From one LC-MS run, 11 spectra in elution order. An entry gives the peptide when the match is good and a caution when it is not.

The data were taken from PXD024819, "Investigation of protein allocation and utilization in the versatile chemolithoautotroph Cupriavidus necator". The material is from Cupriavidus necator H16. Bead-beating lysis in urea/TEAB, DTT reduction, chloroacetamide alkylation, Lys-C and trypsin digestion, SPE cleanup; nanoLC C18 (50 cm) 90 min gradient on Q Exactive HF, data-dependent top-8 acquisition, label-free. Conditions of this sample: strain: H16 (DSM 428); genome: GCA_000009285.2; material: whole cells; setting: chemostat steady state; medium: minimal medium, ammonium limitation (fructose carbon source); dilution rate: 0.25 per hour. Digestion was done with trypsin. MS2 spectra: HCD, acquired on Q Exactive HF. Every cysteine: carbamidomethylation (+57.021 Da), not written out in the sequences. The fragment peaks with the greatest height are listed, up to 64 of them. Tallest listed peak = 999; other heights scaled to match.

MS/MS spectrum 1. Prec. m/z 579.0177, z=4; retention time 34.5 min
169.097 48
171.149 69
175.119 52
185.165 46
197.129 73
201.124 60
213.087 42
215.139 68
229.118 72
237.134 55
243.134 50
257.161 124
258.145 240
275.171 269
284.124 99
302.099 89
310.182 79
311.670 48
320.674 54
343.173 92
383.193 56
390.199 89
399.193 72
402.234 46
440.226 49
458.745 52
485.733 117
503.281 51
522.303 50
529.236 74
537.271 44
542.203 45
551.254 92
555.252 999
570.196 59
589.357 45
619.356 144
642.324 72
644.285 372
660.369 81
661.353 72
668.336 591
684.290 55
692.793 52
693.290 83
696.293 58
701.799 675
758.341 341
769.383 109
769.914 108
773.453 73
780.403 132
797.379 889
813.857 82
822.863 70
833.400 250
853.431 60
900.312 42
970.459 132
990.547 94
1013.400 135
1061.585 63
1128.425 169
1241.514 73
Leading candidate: DRAPDLEIDGEMHGDSALDQK selected as M+1
Confidence in the match: firm
Other possibilities: n/a
Fragment ions: [(169.097, "internal AP"), (201.124, "internal DL-28"), (213.087, "internal PD"), (215.139, "internal LE-28"), (229.118, "internal DL"), (243.134, "internal LE"), (257.161, "y2-18"), (258.145, "y2-17"), (275.171, "y2"), (284.124, "internal APD"), (302.099, "internal DGE"), (343.173, "b3"), (390.199, "y3"), (399.193, "b7^2+"), (440.226, "b4"), (485.733, "y9^2+"), (503.281, "y4"), (551.254, "y10^2+"), (555.252, "b5"), (644.285, "y12^2+"), (661.353, "y6"), (668.336, "b6"), (692.793, "y13-18^2+"), (693.290, "y13-17^2+"), (701.799, "y13^2+"), (758.341, "y14^2+"), (769.383, "a7"), (797.379, "b7"), (813.857, "y15-18^2+"), (822.863, "y15^2+"), (833.400, "y8"), (970.459, "y9")]

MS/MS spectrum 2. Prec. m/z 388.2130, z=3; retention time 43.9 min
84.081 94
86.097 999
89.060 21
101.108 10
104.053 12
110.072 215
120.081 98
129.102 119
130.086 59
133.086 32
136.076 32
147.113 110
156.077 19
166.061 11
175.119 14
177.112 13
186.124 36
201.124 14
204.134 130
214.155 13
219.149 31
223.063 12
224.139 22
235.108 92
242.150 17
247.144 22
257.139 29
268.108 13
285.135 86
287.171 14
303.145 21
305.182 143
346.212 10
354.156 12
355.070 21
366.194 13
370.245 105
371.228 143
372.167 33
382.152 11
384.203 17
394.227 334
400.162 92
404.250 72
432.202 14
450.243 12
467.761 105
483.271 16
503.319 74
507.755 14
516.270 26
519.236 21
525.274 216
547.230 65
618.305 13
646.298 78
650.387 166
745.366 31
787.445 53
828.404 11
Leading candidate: IN[Deamidated]FHFVVTGK
Confidence in the match: firm
Other possibilities: n/a
Fragment ions: [(84.081, "imm. K-17"), (86.097, "imm. L/I"), (101.108, "imm. K"), (110.072, "imm. H"), (120.081, "imm. F"), (129.102, "y1-18"), (130.086, "y1-17"), (147.113, "y1"), (186.124, "y2-18"), (201.124, "a2"), (204.134, "y2"), (219.149, "internal FV-28"), (247.144, "internal FV"), (257.139, "internal FH-28"), (285.135, "internal FH"), (287.171, "y3-18"), (305.182, "y3"), (346.212, "internal FVV"), (384.203, "internal HFV"), (394.227, "y7^2+"), (400.162, "internal N[Deamidated]FH"), (404.250, "y4"), (432.202, "internal FHF"), (467.761, "y8^2+"), (483.271, "internal HFVV"), (503.319, "y5"), (516.270, "y9-18^2+"), (525.274, "y9^2+"), (547.230, "internal N[Deamidated]FHF"), (650.387, "y6"), (787.445, "y7")]

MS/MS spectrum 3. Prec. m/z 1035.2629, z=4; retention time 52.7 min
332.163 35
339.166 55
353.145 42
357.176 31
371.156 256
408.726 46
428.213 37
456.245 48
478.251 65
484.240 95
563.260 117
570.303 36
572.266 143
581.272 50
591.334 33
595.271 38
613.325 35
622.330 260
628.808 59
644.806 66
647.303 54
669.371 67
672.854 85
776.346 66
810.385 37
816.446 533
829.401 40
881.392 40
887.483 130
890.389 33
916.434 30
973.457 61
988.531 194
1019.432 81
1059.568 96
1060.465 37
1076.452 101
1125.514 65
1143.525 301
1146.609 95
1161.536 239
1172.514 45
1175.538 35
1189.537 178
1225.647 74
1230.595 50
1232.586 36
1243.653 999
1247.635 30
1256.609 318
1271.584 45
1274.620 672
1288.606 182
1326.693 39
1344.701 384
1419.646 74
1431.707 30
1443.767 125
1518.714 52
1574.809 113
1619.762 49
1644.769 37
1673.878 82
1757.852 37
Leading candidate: YVIGHVCSGSTIPASDIYENEGIVMVTPSATAPQLTETK selected as M+2
Confidence in the match: tentative
Other possibilities: YVIGHVCSGSTLPASDIYENEGIVMVTPSATAPQLTETK selected as M+2 [tentative]
Fragment ions for the first candidate: [(332.163, "internal MVT"), (357.176, "internal TPSA"), (371.156, "internal PASD"), (408.726, "y7^2+"), (428.213, "internal PSATA"), (478.251, "y4"), (484.240, "internal PASDI"), (570.303, "b5"), (572.266, "b11-18^2+"), (581.272, "b11^2+"), (591.334, "y5"), (613.325, "y12-18^2+"), (622.330, "y12^2+"), (628.808, "b12-18^2+"), (647.303, "internal PASDIY"), (669.371, "b6"), (672.854, "y13^2+"), (816.446, "y7"), (829.401, "b7"), (887.483, "y8"), (916.434, "b8"), (973.457, "b9"), (988.531, "y9"), (1059.568, "y10"), (1143.525, "b11-18"), (1146.609, "y11"), (1161.536, "b11"), (1175.538, "b22^2+"), (1225.647, "y12-18"), (1243.653, "y12"), (1256.609, "b12-18"), (1274.620, "b12"), (1326.693, "y13-18"), (1344.701, "y13"), (1431.707, "y27^2+"), (1443.767, "y14"), (1574.809, "y15"), (1644.769, "b16"), (1673.878, "y16"), (1757.852, "b17")]

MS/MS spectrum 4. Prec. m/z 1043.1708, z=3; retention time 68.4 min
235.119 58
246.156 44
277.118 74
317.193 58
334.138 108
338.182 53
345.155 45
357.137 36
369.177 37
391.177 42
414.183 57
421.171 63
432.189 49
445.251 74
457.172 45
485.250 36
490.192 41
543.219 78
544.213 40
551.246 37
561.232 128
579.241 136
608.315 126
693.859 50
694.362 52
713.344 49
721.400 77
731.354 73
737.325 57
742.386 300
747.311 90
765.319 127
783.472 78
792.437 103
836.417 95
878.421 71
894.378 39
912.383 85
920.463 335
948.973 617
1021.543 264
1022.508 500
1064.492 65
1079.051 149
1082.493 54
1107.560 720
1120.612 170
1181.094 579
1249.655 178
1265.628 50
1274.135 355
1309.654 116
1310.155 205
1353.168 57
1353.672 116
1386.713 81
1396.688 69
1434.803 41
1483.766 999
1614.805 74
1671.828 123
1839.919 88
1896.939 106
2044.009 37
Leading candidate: GFESSAWFGLFGPAGMPHEVTQALYQAAR selected as M+2
Confidence in the match: firm
Other possibilities: n/a
Fragment ions: [(235.119, "internal PH"), (246.156, "y2"), (277.118, "internal FE"), (317.193, "y3"), (334.138, "b3"), (345.155, "internal SAW"), (391.177, "internal WFG"), (421.171, "b4"), (432.189, "internal SSAW"), (445.251, "y4"), (490.192, "b5-18"), (551.246, "a6"), (561.232, "b6-18"), (579.241, "b6"), (608.315, "y5"), (693.859, "y12^2+"), (694.362, "y12^2+ M+1"), (721.400, "y6"), (737.325, "a7"), (742.386, "y13^2+"), (747.311, "b7-18"), (765.319, "b7"), (792.437, "y7"), (836.417, "y15^2+"), (894.378, "b8-18"), (912.383, "b8"), (920.463, "y17^2+"), (948.973, "y18^2+"), (1021.543, "y9"), (1022.508, "y19^2+"), (1064.492, "b10-18"), (1079.051, "y20^2+"), (1082.493, "b10"), (1107.560, "y21^2+"), (1120.612, "y10"), (1181.094, "y22^2+"), (1249.655, "y11"), (1265.628, "y23-17^2+"), (1274.135, "y23^2+"), (1309.654, "y24^2+"), (1310.155, "y24^2+ M+1"), (1353.168, "y25^2+"), (1353.672, "y25^2+ M+1"), (1386.713, "y12"), (1396.688, "y26^2+"), (1483.766, "y13"), (1614.805, "y14"), (1671.828, "y15"), (1839.919, "y17"), (1896.939, "y18"), (2044.009, "y19")]

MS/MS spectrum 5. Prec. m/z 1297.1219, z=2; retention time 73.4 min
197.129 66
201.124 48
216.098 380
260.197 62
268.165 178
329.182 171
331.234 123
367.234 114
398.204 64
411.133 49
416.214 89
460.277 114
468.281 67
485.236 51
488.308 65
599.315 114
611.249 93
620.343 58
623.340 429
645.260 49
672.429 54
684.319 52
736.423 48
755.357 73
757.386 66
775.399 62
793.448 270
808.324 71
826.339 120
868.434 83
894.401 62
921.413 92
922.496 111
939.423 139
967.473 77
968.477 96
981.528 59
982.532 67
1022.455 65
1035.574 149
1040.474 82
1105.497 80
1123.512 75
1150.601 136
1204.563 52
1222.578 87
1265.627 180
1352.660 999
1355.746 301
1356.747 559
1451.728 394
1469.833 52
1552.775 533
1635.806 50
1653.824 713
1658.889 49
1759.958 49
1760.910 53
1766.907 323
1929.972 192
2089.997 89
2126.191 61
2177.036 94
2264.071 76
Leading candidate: SQLSSCYLTTVSDDLEGIYEALK selected as M+1
Confidence in the match: firm
Other possibilities: n/a
Fragment ions: [(201.124, "internal LS"), (216.098, "b2"), (260.197, "y2"), (329.182, "b3"), (331.234, "y3"), (398.204, "b4-18"), (411.133, "internal SCY"), (416.214, "b4"), (460.277, "y4"), (485.236, "b5-18"), (623.340, "y5"), (645.260, "b6-18"), (736.423, "y6"), (793.448, "y7"), (808.324, "b7-18"), (826.339, "b7"), (921.413, "b8-18"), (922.496, "y8"), (939.423, "b8"), (1022.455, "b9-18"), (1035.574, "y9"), (1040.474, "b9"), (1123.512, "b10-18"), (1150.601, "y10"), (1222.578, "b11-18"), (1265.627, "y11"), (1352.660, "y12"), (1451.728, "y13"), (1552.775, "y14"), (1635.806, "y15-18"), (1653.824, "y15"), (1766.907, "y16"), (1929.972, "y17"), (2089.997, "y18"), (2177.036, "y19"), (2264.071, "y20")]

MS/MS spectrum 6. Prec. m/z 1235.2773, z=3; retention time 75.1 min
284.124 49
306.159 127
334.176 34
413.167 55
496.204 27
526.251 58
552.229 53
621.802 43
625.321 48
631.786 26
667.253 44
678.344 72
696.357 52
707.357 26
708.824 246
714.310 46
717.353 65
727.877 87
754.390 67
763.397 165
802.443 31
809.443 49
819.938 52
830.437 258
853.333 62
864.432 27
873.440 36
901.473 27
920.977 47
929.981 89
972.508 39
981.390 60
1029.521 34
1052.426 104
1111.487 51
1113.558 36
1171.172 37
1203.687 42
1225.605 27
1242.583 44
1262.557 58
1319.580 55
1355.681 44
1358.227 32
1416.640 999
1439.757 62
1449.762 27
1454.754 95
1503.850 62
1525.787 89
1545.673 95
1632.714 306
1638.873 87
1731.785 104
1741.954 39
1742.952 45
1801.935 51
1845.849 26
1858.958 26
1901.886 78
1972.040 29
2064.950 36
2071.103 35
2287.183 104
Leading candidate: TRDGSTVLPADELVALYGLVSEPGPIAQWDMDMR selected as M+1
Confidence in the match: firm
Other possibilities: n/a
Fragment ions: [(284.124, "internal PAD"), (306.159, "y2"), (334.176, "internal LYG"), (413.167, "internal PADE"), (526.251, "internal PADEL"), (552.229, "y4"), (621.802, "b12^2+"), (625.321, "internal PADELV"), (631.786, "y10^2+"), (667.253, "y5"), (678.344, "b13^2+"), (708.824, "y12^2+"), (717.353, "b7"), (727.877, "b14^2+"), (754.390, "b15-18^2+"), (763.397, "b15^2+"), (802.443, "a8"), (819.938, "b16^2+"), (830.437, "b8"), (853.333, "y6"), (901.473, "b17^2+"), (920.977, "b18-18^2+"), (929.981, "b18^2+"), (981.390, "y7"), (1052.426, "y8"), (1113.558, "b11"), (1262.557, "y10"), (1319.580, "y11"), (1355.681, "b13"), (1416.640, "y12"), (1454.754, "b14"), (1525.787, "b15"), (1545.673, "y13"), (1632.714, "y14"), (1638.873, "b16"), (1731.785, "y15"), (1801.935, "b17"), (1858.958, "b18"), (1901.886, "y17"), (1972.040, "b19"), (2064.950, "y18"), (2071.103, "b20"), (2287.183, "b22")]

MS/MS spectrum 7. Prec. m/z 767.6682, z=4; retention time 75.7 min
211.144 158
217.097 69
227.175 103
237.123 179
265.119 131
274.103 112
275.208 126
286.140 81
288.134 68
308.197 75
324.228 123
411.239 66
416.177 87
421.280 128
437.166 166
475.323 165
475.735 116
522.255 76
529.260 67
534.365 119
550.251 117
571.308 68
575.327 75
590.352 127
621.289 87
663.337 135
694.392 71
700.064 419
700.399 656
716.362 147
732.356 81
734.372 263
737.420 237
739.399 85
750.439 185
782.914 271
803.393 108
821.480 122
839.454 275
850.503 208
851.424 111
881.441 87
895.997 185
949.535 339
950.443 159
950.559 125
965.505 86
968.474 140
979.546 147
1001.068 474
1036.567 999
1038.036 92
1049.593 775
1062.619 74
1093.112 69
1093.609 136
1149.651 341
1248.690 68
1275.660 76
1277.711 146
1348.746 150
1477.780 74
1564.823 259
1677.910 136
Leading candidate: YTGDILAFSPPLIISEAQIGELFDTVKK selected as M+2
Confidence in the match: firm
Other possibilities: n/a
Fragment ions: [(211.144, "internal PL"), (227.175, "internal IL"), (237.123, "a2"), (265.119, "b2"), (274.103, "internal TGD"), (275.208, "y2"), (286.140, "internal GDI"), (308.197, "internal PPL"), (324.228, "internal PLI"), (416.177, "internal SEAQ"), (421.280, "internal PPLI"), (437.166, "b4"), (475.323, "y4"), (522.255, "a5"), (534.365, "internal PPLII"), (550.251, "b5"), (575.327, "y10^2+"), (590.352, "y5"), (663.337, "b6"), (700.064, "y19^3+"), (700.399, "y19^3+ M+1"), (716.362, "b7-18"), (734.372, "b7"), (737.420, "y6"), (739.399, "y13^2+"), (782.914, "y14^2+"), (839.454, "y15^2+"), (850.503, "y7"), (881.441, "b8"), (895.997, "y16^2+"), (968.474, "b9"), (979.546, "y8"), (1001.068, "y18^2+"), (1036.567, "y9"), (1049.593, "y19^2+"), (1093.112, "y20^2+"), (1093.609, "y20^2+ M+1"), (1149.651, "y10"), (1275.660, "b12"), (1277.711, "y11"), (1348.746, "y12"), (1477.780, "y13"), (1564.823, "y14"), (1677.910, "y15")]

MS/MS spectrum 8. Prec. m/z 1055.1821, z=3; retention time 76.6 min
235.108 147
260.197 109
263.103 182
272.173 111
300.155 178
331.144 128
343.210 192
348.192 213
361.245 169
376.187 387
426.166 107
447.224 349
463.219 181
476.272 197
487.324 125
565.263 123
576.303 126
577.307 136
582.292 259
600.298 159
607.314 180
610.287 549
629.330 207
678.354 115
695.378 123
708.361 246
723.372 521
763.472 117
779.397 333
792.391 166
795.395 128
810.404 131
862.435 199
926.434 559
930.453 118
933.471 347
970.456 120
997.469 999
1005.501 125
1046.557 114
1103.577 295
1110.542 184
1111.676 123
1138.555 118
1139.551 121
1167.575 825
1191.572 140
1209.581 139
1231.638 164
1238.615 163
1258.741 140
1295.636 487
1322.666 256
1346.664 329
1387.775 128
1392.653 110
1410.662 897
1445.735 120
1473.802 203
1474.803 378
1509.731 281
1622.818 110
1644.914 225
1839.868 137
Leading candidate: FDLAYISLDGNIGCLVN[Deamidated]GAGLAM[Oxidation]ATMDTIK selected as M+2
Confidence in the match: good
Other possibilities: n/a
Fragment ions: [(235.108, "a2"), (260.197, "y2"), (263.103, "b2"), (300.155, "internal DLA"), (331.144, "internal IGC"), (348.192, "a3"), (361.245, "y3"), (376.187, "b3"), (447.224, "b4"), (463.219, "internal DLAY"), (476.272, "y4"), (582.292, "a5"), (607.314, "y5"), (610.287, "b5"), (695.378, "a6"), (708.361, "y6"), (723.372, "b6"), (779.397, "y7"), (792.391, "b7-18"), (810.404, "b7"), (862.435, "y8-64"), (926.434, "y8"), (933.471, "y9-64"), (997.469, "y9"), (1046.557, "y10-64"), (1103.577, "y11-64"), (1167.575, "y11"), (1191.572, "b11-18"), (1209.581, "b11"), (1231.638, "y13-64"), (1238.615, "y12"), (1295.636, "y13"), (1322.666, "b12"), (1346.664, "y14-64"), (1392.653, "y14-18"), (1410.662, "y14"), (1445.735, "y15-64"), (1509.731, "y15"), (1622.818, "y16"), (1839.868, "y18")]

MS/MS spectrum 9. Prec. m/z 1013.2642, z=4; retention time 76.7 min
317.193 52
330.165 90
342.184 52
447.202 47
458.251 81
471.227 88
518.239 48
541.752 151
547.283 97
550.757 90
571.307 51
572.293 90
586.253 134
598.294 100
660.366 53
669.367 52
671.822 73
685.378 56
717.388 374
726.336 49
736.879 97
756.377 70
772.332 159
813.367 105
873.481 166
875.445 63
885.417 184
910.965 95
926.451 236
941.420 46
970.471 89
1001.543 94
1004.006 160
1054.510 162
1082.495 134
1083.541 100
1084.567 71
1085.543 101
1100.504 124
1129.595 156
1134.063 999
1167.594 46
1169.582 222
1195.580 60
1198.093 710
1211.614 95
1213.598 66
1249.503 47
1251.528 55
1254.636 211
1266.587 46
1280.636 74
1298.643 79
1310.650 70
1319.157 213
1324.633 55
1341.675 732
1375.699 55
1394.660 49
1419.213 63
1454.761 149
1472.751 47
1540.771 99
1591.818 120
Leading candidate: VVPLMEDWLQSLEIGAPYWASAHLPDQGAGVGLTEAAR selected as M+2
Confidence in the match: firm
Other possibilities: n/a
Fragment ions: [(317.193, "y3"), (330.165, "internal SLE"), (342.184, "internal PLM"), (447.202, "internal PYW"), (471.227, "internal PLME"), (518.239, "internal APYW"), (547.283, "y5"), (586.253, "internal PLMED"), (660.366, "y6"), (669.367, "b6"), (717.388, "y7"), (756.377, "y22^3+"), (772.332, "internal PLMEDW"), (873.481, "y9"), (875.445, "y18^2+"), (910.965, "y19^2+"), (970.471, "b8"), (1001.543, "y11"), (1004.006, "y20^2+"), (1085.543, "y21^2+"), (1129.595, "y12"), (1134.063, "y22^2+"), (1169.582, "y23^2+"), (1198.093, "y24^2+"), (1211.614, "b10"), (1254.636, "y25^2+"), (1280.636, "b11-18"), (1298.643, "b11"), (1310.650, "y26-17^2+"), (1319.157, "y26^2+"), (1341.675, "y14"), (1375.699, "y27^2+"), (1419.213, "y28^2+"), (1454.761, "y15"), (1540.771, "b13"), (1591.818, "y16")]

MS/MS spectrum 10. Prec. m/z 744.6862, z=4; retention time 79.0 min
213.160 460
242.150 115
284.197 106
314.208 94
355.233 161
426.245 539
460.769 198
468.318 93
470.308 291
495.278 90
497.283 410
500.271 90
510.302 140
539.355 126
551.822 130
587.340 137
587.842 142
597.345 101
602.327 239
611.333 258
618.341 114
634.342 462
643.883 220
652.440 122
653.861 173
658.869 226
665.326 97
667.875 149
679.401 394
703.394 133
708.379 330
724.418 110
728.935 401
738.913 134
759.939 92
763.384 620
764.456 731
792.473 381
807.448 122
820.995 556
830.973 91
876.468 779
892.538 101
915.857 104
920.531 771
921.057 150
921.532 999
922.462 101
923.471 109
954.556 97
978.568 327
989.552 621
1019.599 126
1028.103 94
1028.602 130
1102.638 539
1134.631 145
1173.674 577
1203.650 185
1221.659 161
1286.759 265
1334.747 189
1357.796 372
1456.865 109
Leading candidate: LVTRPPGAQVDSLLAVALALLLEHAPGPR selected as M+1
Confidence in the match: firm
Other possibilities: n/a
Fragment ions: [(213.160, "b2"), (242.150, "internal AVA"), (284.197, "internal LAV"), (314.208, "b3"), (355.233, "internal LAVA"), (426.245, "y4"), (460.769, "b9^2+"), (470.308, "b4"), (495.278, "y9^2+"), (497.283, "y5"), (510.302, "b10^2+"), (551.822, "y10^2+"), (587.340, "y11^2+"), (587.842, "y11^2+ M+1"), (602.327, "b12-18^2+"), (611.333, "b12^2+"), (634.342, "y6"), (643.883, "y12^2+"), (658.869, "b13-18^2+"), (667.875, "b13^2+"), (679.401, "y13^2+"), (724.418, "b14^2+"), (728.935, "y14^2+"), (759.939, "b15^2+"), (763.384, "y7"), (764.456, "y15^2+"), (792.473, "b8"), (820.995, "y16^2+"), (876.468, "y8"), (892.538, "a9"), (920.531, "b9"), (921.057, "y18^2+"), (921.532, "y27^3+"), (954.556, "y28^3+"), (978.568, "y19^2+"), (989.552, "y9"), (1019.599, "b10"), (1028.103, "y20^2+"), (1028.602, "y20^2+ M+1"), (1102.638, "y10"), (1134.631, "b11"), (1173.674, "y11"), (1203.650, "b12-18"), (1221.659, "b12"), (1286.759, "y12"), (1334.747, "b13"), (1357.796, "y13"), (1456.865, "y14")]

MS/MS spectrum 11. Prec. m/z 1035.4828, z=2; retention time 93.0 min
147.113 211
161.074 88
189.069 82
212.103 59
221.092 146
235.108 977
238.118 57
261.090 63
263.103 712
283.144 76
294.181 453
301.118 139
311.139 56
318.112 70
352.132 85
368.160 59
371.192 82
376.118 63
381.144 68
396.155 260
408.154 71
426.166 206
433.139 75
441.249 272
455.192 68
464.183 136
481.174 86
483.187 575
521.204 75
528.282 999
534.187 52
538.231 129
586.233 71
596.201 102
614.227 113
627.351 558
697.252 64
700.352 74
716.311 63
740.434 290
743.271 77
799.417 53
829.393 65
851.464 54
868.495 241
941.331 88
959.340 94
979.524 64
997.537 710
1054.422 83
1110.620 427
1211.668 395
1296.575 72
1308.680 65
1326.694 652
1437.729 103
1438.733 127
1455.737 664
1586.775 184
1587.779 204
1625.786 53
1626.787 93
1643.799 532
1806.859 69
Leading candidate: DFYGMEDTIEQIVSFFK selected as M+1
Confidence in the match: firm
Other possibilities: n/a
Fragment ions: [(147.113, "y1"), (161.074, "internal GM-28"), (189.069, "internal GM"), (221.092, "internal YG"), (235.108, "a2"), (261.090, "internal ME"), (263.103, "b2"), (283.144, "internal FY-28"), (294.181, "y2"), (311.139, "internal FY"), (318.112, "internal GME"), (352.132, "internal YGM"), (368.160, "internal FYG"), (371.192, "internal IEQ"), (376.118, "internal MED"), (408.154, "b3-18"), (426.166, "b3"), (433.139, "internal GMED"), (441.249, "y3"), (455.192, "a4"), (481.174, "internal YGME"), (483.187, "b4"), (528.282, "y4"), (586.233, "a5"), (614.227, "b5"), (627.351, "y5"), (740.434, "y6"), (743.271, "b6"), (851.464, "y7-17"), (868.495, "y7"), (941.331, "b8-18"), (959.340, "b8"), (979.524, "y8-18"), (997.537, "y8"), (1054.422, "b9-18"), (1110.620, "y9"), (1211.668, "y10"), (1308.680, "y11-18"), (1326.694, "y11"), (1437.729, "y12-18"), (1438.733, "y12-18 M+1"), (1455.737, "y12"), (1586.775, "y13"), (1587.779, "y13 M+1"), (1625.786, "y14-18"), (1626.787, "y14-18 M+1"), (1643.799, "y14"), (1806.859, "y15")]